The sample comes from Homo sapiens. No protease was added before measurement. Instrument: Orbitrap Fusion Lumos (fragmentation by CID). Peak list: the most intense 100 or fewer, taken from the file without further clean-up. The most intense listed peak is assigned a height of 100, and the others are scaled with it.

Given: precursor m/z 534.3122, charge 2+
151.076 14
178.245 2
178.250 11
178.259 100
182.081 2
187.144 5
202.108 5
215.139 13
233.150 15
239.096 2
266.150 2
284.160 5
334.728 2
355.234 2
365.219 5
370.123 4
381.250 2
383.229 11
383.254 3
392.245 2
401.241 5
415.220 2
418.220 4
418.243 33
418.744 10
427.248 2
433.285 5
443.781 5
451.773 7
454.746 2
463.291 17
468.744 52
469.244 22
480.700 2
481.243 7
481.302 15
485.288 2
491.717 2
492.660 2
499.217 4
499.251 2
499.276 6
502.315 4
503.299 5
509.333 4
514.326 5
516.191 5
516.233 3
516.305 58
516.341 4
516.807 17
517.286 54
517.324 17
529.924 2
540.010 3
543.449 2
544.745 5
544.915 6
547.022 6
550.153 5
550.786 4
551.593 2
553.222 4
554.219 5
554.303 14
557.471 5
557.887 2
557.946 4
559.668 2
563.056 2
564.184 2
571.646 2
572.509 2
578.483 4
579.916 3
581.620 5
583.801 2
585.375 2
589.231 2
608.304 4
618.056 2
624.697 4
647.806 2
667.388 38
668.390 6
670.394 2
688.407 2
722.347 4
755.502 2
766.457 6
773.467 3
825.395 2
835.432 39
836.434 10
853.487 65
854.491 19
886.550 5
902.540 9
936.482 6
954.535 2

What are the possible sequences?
{"ITSVIKLM[Oxidation]F": 0.99}

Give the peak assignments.
a2	187.144
b2	215.139
b3-H2O	284.160
b4-H2O	383.229
b4	401.241
y7-H2O++	418.243
y7-H2O++ isotope	418.744
y7++	427.248
b8++	451.773
p-CH4SO++	502.315
b5	514.326
y4	554.303
y5	667.388
y5 isotope	668.390
b7	755.502
y6	766.457
y7	853.487
y7 isotope	854.491
b8	902.540
y8	954.535